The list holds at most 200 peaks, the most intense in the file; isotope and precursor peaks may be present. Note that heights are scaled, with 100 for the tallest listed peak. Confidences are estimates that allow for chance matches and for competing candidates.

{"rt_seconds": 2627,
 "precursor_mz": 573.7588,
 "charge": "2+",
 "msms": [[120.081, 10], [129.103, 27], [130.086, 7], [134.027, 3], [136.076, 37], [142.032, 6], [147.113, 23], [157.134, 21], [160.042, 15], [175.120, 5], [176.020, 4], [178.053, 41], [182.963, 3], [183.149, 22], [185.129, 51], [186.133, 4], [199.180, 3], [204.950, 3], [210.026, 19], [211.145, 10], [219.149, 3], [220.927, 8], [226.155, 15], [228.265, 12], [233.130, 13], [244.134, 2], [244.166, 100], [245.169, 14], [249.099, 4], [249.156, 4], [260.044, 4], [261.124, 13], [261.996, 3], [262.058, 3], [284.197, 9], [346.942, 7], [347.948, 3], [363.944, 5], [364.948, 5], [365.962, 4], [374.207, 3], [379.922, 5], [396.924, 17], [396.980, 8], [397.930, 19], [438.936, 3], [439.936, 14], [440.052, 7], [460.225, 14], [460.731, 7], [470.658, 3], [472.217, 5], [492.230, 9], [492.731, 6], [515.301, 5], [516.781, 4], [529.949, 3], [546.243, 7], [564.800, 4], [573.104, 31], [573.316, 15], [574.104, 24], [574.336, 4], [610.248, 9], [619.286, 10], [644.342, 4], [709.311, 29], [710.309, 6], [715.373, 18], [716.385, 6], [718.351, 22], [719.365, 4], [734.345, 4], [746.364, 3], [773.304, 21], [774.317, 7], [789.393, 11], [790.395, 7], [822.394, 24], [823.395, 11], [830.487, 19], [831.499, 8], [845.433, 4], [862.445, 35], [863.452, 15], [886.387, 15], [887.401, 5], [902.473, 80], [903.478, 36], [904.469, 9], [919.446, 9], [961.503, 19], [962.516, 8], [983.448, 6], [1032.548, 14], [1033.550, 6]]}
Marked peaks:
136.08,immonium Y
175.12,y(1)
233.13,a(2)
261.12,b(2)
374.21,b(3)
460.23,y(7)-CH4SO++
460.73,y(7)-CH4SO++ iso1
492.23,y(7)++
492.73,y(7)++ iso1
546.24,y(4)-CH4SO
610.25,y(4)
709.31,y(5)-CH4SO
710.31,y(5)-CH4SO iso1
773.30,y(5)
822.39,y(6)-CH4SO
823.40,y(6)-CH4SO iso1
886.39,y(6)
919.45,y(7)-CH4SO
983.45,y(7)
Call: YPLYC(cam)QM(ox)R
Probability: 90%
Could also be: -
Modified residues: carbamidomethylation on C5 and oxidation on M7
Elemental formula: C50H75N13O14S2
Theoretical neutral mass: 1145.4998 Da
Error: +2.8 ppm
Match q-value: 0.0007
Observed mass: 1145.503 Da
Looks chimeric with: IAVFAERDPK (2+, m/z 573.32): y(1) 147.11, b(2) 185.13, y(2) 244.17, b(3) 284.20, y(5) 644.34, y(6) 715.37, y(7) 862.45, b(8) 902.47, y(9) 1032.55

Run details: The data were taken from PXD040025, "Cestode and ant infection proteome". This sample is of Temnothorax nylanderi origin. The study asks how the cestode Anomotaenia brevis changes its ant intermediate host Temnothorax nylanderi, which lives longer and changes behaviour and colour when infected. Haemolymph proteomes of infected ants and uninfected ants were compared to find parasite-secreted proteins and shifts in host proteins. Cleaved with trypsin. The mass spectrometer used was Q Exactive HF, with HCD as the fragmentation method.